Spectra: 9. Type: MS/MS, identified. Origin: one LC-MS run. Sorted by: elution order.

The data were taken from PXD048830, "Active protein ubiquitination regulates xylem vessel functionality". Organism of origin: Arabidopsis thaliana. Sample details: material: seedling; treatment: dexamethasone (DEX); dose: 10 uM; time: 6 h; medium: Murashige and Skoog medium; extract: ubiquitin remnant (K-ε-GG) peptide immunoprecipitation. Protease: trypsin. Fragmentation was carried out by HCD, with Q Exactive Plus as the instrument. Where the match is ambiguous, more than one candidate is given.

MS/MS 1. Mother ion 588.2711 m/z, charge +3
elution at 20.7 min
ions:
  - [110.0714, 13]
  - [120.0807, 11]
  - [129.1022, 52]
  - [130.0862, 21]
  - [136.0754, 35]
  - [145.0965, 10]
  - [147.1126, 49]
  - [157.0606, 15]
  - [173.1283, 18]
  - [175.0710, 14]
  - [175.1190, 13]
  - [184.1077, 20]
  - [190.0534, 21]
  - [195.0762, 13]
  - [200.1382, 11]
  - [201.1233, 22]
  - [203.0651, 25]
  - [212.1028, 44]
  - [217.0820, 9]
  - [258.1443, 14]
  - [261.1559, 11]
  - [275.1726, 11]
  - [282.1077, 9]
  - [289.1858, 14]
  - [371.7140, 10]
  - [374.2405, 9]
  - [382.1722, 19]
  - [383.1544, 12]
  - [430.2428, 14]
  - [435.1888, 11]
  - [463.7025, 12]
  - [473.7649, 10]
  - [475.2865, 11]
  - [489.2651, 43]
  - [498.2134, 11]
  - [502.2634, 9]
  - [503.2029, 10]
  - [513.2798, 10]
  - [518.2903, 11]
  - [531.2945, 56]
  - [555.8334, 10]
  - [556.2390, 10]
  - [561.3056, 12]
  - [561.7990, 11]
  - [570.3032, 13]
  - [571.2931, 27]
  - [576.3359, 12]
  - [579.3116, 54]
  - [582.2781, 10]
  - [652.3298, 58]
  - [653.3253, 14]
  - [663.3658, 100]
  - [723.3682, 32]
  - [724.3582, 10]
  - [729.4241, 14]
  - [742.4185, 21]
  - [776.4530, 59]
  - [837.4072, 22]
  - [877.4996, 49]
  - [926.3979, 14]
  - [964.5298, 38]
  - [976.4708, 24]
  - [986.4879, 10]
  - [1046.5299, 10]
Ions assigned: 147.1126 [y1 +K], 289.1858 [y3 +AA], 145.0965 [y3(2+)], 489.2651 [y5 +AE], 652.3298 [y6 +Y], 723.3682 [y7 +A], 837.4072 [y8 +N], 203.0651 [b2 +SD], 926.3979 [b8], 463.7025 [b8(2+)], 556.2390 [b10(2+) +NA], 129.1022 [y1-18], 130.0862 [y1-17], 200.1382 [y2-18], 201.1233 [y2-17], 175.0710 [a2], 435.1888 [int AYAE], 110.0714 [immonium H], 136.0754 [immonium Y]
Likeliest peptide: SDSK(gg)HDAANAYAEAAK, 90%
Formula: C72H111N23O29 | Calculated mass: 1761.7918 Da | Order not shown by the fragments: S1-D2, S3-A8, A12-E13
Likely also present: NPSTISTTVQK, charge 2, m/z 588.32; its peaks: 212.1028 [b2], 275.1726 [y2], 374.2405 [y3], 475.2865 [y4], 576.3359 [y5], 663.3658 [y6], 776.4530 [y7], 877.4996 [y8], 964.5298 [y9]

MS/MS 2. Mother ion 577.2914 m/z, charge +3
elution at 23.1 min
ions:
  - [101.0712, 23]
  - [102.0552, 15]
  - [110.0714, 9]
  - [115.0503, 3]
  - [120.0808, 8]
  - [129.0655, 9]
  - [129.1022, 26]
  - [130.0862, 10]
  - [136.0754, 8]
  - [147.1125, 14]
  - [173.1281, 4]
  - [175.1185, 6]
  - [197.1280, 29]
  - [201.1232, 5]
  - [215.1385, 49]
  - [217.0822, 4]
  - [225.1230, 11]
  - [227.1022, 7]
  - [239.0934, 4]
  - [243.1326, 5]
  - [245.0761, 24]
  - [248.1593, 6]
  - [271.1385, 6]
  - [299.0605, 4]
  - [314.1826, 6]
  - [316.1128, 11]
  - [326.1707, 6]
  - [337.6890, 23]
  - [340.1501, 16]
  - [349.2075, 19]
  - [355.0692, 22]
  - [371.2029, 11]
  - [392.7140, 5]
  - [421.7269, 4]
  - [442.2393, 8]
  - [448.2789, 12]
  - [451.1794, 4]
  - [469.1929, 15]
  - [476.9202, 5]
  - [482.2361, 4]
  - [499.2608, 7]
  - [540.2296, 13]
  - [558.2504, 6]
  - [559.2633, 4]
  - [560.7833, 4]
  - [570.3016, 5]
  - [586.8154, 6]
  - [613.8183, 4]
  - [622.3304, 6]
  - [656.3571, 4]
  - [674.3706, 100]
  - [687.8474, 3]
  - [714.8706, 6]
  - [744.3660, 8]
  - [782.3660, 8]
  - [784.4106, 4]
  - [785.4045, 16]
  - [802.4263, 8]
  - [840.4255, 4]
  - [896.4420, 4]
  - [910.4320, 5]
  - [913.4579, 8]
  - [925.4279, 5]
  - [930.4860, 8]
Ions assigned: 147.1125 [y1 +K], 248.1593 [y2 +T], 349.2075 [y3 +T], 448.2789 [y4 +V], 674.3706 [y6 +PE], 337.6890 [y6(2+)], 802.4263 [y7 +Q], 930.4860 [y8 +Q], 586.8154 [y9(2+) +K(gg)], 622.3304 [y10(2+) +A], 744.3660 [y12(2+) +DE], 243.1326 [b2 +EI], 129.1022 [y1-18], 130.0862 [y1-17], 656.3571 [y6-18], 784.4106 [y7-18], 785.4045 [y7-17], 392.7140 [y7-18(2+)], 913.4579 [y8-17], 613.8183 [y10-17(2+)], 225.1230 [b2-18], 340.1501 [b3-18], 469.1929 [b4-18], 540.2296 [b5-18], 782.3660 [b6-18], 910.4320 [b7-18], 102.0552 [a1], 215.1385 [a2], 173.1281 [int VT-28], 201.1232 [int VT], 217.0822 [int DE-28], 227.1022 [int PE], 245.0761 [int DE], 314.1826 [int AK(gg)], 316.1128 [int DEA], 326.1707 [int PEV], 371.2029 [int K(gg)Q], 442.2393 [int AK(gg)Q], 499.2608 [int K(gg)QQ], 558.2504 [int DEAK(gg)], 570.3016 [int AK(gg)QQ], 101.0712 [immonium Q]
Likeliest peptide: EIDEAK(gg)QQPEVTTK, 99%
Formula: C72H120N20O29 | Calculated mass: 1728.8530 Da | Order not shown by the fragments: E1-I2, D3-E4, P9-E10

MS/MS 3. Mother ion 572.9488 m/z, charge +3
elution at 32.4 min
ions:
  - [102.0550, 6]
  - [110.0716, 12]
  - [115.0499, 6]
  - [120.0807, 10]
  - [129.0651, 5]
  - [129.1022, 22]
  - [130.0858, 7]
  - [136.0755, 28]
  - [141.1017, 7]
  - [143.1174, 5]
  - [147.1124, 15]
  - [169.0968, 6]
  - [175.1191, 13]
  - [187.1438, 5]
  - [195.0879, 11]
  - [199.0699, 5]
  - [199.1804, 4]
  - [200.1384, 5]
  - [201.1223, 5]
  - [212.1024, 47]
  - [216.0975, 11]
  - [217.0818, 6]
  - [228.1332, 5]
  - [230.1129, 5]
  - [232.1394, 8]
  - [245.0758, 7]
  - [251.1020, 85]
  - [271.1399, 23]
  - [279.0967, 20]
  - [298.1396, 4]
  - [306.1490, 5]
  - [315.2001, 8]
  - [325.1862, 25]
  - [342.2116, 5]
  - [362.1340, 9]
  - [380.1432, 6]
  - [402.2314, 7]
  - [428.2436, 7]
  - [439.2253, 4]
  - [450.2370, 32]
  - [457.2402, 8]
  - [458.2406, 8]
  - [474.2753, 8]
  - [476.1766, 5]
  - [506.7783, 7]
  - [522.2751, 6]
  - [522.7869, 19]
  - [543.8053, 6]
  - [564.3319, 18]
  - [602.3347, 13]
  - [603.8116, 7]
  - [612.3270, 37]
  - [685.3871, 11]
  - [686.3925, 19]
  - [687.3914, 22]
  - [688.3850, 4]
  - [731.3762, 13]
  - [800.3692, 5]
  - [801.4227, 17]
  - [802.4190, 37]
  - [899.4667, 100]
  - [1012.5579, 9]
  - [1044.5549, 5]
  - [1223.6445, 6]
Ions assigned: 175.1191 [y1 +R], 232.1394 [y2 +G], 474.2753 [y3 +K(gg)], 602.3347 [y4 +Q], 731.3762 [y5 +E], 802.4190 [y6 +A], 899.4667 [y7 +P], 450.2370 [y7(2+)], 1012.5579 [y8 +L], 506.7783 [y8(2+)], 1223.6445 [y10 +PN], 612.3270 [y10(2+)], 279.0967 [b2 +DY], 380.1432 [b3 +T], 603.8116 [y10-17(2+)], 362.1340 [b3-18], 476.1766 [b4-18], 251.1020 [a2], 141.1017 [int PA-28], 169.0968 [int PA], 200.1384 [int NL-28], 212.1024 [int NP], 216.0975 [int TN], 228.1332 [int NL], 298.1396 [int PAE], 325.1862 [int PNL], 439.2253 [int NPNL], 102.0550 [immonium E], 136.0755 [immonium Y]
Likeliest peptide: DYTNPNLPAEQK(gg)GR, 99%
Formula: C72H113N23O26 | Calculated mass: 1715.8227 Da | Order not shown by the fragments: D1-Y2, P5-N6

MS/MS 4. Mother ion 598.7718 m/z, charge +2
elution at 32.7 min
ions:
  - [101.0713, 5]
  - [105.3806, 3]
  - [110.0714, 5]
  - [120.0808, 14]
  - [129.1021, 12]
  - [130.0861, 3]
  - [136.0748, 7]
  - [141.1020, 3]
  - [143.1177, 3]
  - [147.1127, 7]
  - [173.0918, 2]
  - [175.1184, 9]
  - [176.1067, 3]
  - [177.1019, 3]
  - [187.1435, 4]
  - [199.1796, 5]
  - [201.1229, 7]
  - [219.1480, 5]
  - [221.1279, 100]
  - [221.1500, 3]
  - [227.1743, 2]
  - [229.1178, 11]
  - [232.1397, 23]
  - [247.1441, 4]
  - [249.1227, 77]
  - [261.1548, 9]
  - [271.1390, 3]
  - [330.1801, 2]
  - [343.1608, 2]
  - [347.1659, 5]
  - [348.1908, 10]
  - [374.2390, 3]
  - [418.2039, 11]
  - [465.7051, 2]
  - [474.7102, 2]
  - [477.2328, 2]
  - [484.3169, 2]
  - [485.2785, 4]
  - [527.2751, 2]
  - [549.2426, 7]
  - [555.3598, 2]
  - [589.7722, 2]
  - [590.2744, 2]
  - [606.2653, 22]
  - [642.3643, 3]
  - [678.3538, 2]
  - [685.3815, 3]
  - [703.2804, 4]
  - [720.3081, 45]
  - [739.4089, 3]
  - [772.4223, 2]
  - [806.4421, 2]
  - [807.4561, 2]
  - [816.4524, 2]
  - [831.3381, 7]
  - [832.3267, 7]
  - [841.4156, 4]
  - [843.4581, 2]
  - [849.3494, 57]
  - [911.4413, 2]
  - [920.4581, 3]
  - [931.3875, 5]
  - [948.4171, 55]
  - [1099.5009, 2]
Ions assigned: 175.1184 [y1 +R], 232.1397 [y2 +G], 347.1659 [y3 +D], 418.2039 [y4 +A], 549.2426 [y5 +M], 606.2653 [y6 +G], 720.3081 [y7 +N], 849.3494 [y8 +E], 948.4171 [y9 +V], 474.7102 [y9(2+)], 249.1227 [b2 +TF], 348.1908 [b3 +V], 477.2328 [b4 +E], 703.2804 [y7-17], 831.3381 [y8-18], 832.3267 [y8-17], 931.3875 [y9-17], 465.7051 [y9-18(2+)], 330.1801 [b3-18], 221.1279 [a2], 201.1229 [int VE-28], 219.1480 [int FV-28], 229.1178 [int VE], 247.1441 [int FV], 343.1608 [int VEN], 120.0808 [immonium F]
Likeliest peptide: TFVENGMADGR, 99%
Formula: C49H77N15O18S | Calculated mass: 1195.5292 Da | Order not shown by the fragments: T1-F2

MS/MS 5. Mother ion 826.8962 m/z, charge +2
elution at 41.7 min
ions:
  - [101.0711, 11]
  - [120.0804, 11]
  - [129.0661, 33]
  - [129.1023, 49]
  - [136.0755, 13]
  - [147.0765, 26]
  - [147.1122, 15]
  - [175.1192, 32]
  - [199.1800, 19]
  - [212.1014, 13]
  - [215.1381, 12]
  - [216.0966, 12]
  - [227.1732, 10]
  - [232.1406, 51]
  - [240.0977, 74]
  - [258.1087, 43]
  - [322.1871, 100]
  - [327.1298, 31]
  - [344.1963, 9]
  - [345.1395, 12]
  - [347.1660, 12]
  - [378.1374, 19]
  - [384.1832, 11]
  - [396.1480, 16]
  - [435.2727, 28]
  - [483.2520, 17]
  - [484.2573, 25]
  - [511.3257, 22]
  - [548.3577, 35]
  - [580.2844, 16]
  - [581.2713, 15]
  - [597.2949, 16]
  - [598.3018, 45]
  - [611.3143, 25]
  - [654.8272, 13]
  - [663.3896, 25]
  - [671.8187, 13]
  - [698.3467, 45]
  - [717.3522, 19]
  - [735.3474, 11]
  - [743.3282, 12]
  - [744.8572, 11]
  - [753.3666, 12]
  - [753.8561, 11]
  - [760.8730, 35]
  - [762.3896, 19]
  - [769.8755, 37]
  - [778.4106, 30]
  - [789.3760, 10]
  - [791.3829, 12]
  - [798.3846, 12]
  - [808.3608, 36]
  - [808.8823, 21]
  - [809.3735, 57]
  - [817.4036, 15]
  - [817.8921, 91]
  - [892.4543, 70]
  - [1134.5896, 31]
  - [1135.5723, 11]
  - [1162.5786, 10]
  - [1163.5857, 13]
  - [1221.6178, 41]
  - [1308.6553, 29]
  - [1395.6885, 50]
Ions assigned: 322.1871 [y2 +RF], 435.2727 [y3 +I], 548.3577 [y4 +L], 663.3896 [y5 +D], 778.4106 [y6 +D], 892.4543 [y7 +N], 1134.5896 [y8 +K(gg)], 1221.6178 [y9 +S], 611.3143 [y9(2+)], 1308.6553 [y10 +S], 654.8272 [y10(2+)], 1395.6885 [y11 +S], 698.3467 [y11(2+)], 258.1087 [b2 +EQ], 345.1395 [b3 +S], 753.3666 [y12-18(2+)], 753.8561 [y12-17(2+)], 240.0977 [b2-18], 327.1298 [b3-18], 743.3282 [b6-18], 735.3474 [b12-18(2+)], 817.8921 [prec-18(2+)], 216.0966 [int QS], 101.0711 [immonium Q], 120.0804 [immonium F]
Likeliest peptide: EQSSSK(gg)NDDLIRF, 99%
Formula: C68H109N21O27 | Calculated mass: 1651.7802 Da | Order not shown by the fragments: E1-Q2, R12-F13

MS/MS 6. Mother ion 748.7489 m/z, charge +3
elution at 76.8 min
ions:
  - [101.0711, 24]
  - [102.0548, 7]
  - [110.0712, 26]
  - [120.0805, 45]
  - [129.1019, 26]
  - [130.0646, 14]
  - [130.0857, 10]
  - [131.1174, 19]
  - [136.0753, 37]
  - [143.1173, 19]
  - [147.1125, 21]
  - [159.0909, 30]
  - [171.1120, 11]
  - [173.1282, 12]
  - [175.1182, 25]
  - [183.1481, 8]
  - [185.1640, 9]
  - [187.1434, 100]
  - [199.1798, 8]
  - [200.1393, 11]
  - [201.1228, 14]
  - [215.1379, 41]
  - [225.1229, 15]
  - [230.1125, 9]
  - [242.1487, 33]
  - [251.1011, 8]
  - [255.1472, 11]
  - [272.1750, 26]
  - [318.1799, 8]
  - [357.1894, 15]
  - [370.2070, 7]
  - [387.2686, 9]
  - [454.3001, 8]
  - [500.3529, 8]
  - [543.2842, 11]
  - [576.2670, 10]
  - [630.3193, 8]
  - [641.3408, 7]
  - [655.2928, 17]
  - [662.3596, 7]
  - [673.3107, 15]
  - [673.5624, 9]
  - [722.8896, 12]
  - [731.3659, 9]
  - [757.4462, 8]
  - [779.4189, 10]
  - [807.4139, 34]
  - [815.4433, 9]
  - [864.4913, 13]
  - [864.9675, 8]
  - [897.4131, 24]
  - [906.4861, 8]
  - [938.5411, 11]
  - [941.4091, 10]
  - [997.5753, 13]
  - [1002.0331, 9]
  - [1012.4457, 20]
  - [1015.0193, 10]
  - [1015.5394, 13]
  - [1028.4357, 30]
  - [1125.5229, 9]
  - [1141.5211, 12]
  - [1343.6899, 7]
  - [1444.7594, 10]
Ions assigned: 147.1125 [y1 +K], 757.4462 [y7], 1444.7594 [y13], 722.8896 [y13(2+)], 779.4189 [y14(2+) +I], 864.4913 [y16(2+) +VA], 1002.0331 [y18(2+) +QF], 242.1487 [b2 +LQ], 370.2070 [b3 +Q], 129.1019 [y1-18], 130.0857 [y1-17], 225.1229 [b2-17], 101.0711 [immonium Q], 102.0548 [immonium E], 120.0805 [immonium F]
Likeliest peptide: LQQFVAITGASEK(gg)NALQALK, 85%
Formula: C99H166N28O31 | Calculated mass: 2243.2274 Da | Order not shown by the fragments: L1-Q2, V5-A6, T8-K13, N14-L19

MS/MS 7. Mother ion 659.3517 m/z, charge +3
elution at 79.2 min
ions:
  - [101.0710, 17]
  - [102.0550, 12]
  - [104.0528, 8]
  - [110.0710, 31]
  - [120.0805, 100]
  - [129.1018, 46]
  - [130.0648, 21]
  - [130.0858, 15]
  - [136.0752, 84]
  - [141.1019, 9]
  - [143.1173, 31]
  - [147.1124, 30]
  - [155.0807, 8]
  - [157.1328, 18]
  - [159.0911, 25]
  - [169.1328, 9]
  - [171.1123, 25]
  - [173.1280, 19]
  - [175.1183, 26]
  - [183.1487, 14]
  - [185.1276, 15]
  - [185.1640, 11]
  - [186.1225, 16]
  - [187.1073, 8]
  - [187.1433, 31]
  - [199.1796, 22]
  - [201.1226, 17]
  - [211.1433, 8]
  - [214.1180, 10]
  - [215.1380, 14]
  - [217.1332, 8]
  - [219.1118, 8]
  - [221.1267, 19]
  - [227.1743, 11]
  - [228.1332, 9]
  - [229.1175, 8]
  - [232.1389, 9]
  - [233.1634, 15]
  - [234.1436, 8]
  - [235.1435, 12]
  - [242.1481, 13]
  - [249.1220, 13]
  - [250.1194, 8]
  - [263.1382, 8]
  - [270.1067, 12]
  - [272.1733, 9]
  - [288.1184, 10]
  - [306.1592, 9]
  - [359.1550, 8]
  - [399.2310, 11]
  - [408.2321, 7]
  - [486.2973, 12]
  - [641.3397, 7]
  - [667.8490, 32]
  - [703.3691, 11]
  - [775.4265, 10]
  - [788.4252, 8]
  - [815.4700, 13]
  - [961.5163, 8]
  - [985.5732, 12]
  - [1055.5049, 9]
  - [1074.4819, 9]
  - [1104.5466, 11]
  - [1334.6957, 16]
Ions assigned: 147.1124 [y1 +K], 234.1436 [y2 +S], 775.4265 [y6], 961.5163 [y8 +SV], 1334.6957 [y11 +PFE], 667.8490 [y11(2+)], 703.3691 [y12(2+) +A], 171.1123 [b2 +GL], 129.1018 [y1-18], 130.0858 [y1-17], 143.1173 [a2], 270.1067 [int DTA-18], 288.1184 [int DTA], 359.1550 [int DTAA], 102.0550 [immonium E], 120.0805 [immonium F]
Likeliest peptide: GLIDTAAPFESVK(gg)EAVSK, 90%
Formula: C87H142N22O30 | Calculated mass: 1975.0262 Da | Order not shown by the fragments: G1-L2, I3-A6, P8-E10, S11-V12, K13-V16

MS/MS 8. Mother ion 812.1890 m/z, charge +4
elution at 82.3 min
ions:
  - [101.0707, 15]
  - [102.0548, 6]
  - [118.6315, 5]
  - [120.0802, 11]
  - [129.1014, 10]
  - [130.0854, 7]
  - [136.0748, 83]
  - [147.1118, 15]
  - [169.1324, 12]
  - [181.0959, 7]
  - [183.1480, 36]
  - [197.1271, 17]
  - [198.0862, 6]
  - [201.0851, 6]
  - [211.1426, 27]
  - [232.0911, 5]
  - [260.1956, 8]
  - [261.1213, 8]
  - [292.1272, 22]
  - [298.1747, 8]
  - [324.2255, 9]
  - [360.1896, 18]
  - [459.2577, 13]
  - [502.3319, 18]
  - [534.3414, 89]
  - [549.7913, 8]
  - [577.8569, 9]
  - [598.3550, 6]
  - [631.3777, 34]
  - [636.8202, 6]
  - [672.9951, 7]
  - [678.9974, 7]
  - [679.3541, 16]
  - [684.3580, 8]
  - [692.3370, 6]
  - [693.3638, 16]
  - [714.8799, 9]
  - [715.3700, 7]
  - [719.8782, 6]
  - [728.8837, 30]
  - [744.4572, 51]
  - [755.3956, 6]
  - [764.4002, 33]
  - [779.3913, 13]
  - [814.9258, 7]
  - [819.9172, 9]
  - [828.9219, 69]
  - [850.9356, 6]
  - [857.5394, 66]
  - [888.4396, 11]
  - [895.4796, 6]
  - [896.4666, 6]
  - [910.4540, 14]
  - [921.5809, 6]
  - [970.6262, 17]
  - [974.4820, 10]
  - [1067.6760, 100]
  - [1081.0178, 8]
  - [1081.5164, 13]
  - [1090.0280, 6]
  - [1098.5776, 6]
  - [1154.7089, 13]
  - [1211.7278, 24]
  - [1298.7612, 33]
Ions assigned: 147.1118 [y1 +K], 260.1956 [y2 +I], 502.3319 [y3 +K(gg)], 631.3777 [y4 +E], 744.4572 [y5 +L], 857.5394 [y6 +L], 970.6262 [y7 +I], 1067.6760 [y8 +P], 534.3414 [y8(2+)], 1154.7089 [y9 +S], 577.8569 [y9(2+)], 1211.7278 [y10 +G], 1298.7612 [y11 +S], 895.4796 [y15(2+)], 197.1271 [b2 +VP], 360.1896 [b3 +Y], 459.2577 [b4 +V], 888.4396 [b8], 1098.5776 [b10 +PL], 549.7913 [b10(2+)], 636.8202 [b12(2+) +SS], 693.3638 [b13(2+) +L], 728.8837 [b14(2+) +A], 764.4002 [b15(2+) +A], 828.9219 [b16(2+) +E], 910.4540 [b17(2+) +Y], 974.4820 [b18(2+) +Q], 1090.0280 [b21(2+) +SGS], 129.1014 [y1-18], 130.0854 [y1-17], 684.3580 [b13-18(2+)], 719.8782 [b14-18(2+)], 755.3956 [b15-18(2+)], 819.9172 [b16-18(2+)], 1081.0178 [b21-18(2+)], 1081.5164 [b21-17(2+)], 169.1324 [a2], 183.1480 [int PL-28], 201.0851 [int AE], 211.1426 [int PL], 232.0911 [int SGS], 261.1213 [int PY], 292.1272 [int YQ], 298.1747 [int PLS], 324.2255 [int PIL], 598.3550 [int LLEK(gg)], 101.0707 [immonium Q], 102.0548 [immonium E], 136.0748 [immonium Y]
Likeliest peptide: VPYVGDKEPLSSLAAEYQSGSPILLEK(gg)IK, 98%
Formula: C147H237N35O47 | Calculated mass: 3244.7231 Da | Order not shown by the fragments: V1-P2, G5-E8, P9-L10

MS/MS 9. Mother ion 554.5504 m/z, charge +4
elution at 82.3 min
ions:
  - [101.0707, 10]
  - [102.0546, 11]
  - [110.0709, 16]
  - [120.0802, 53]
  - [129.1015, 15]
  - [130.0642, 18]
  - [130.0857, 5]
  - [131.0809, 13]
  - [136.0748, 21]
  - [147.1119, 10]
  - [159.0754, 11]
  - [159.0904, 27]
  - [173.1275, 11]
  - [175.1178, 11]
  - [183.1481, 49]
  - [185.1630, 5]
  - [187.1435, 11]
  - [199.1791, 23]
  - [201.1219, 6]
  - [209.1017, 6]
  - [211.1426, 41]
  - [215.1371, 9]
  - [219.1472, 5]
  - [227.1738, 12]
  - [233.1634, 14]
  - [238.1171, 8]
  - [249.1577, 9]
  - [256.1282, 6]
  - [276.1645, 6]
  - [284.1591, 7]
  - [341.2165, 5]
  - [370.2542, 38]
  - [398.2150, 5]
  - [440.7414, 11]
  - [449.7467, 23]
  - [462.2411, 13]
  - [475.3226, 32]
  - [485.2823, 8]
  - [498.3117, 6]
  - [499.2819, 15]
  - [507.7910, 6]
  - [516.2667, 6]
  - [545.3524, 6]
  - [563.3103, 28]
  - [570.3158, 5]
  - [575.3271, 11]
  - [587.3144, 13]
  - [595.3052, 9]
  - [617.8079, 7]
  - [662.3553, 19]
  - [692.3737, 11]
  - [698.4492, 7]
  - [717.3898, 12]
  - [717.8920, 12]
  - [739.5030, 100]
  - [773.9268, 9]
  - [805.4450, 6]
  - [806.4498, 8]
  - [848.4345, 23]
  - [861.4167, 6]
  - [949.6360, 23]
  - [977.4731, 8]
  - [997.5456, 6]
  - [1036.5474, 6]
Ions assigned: 175.1178 [y1 +R], 276.1645 [y2 +T], 462.2411 [y3 +W], 575.3271 [y4 +L], 662.3553 [y5 +S], 848.4345 [y6 +W], 977.4731 [y7 +E], 209.1017 [b2 +AH], 516.2667 [b5 +AVH], 449.7467 [b9(2+)], 997.5456 [b10 +V], 499.2819 [b10(2+)], 563.3103 [b11(2+) +Q], 595.3052 [b6-18], 440.7414 [b9-18(2+)], 341.2165 [int VQI], 101.0707 [immonium Q], 102.0546 [immonium E], 110.0709 [immonium H], 159.0904 [immonium W]
Likeliest peptide: AHAVHPITAVQIEWSLWTR, 99%
Formula: C103H155N29O26 | Calculated mass: 2214.1698 Da | Order not shown by the fragments: A1-H2, A3-H5, P6-A9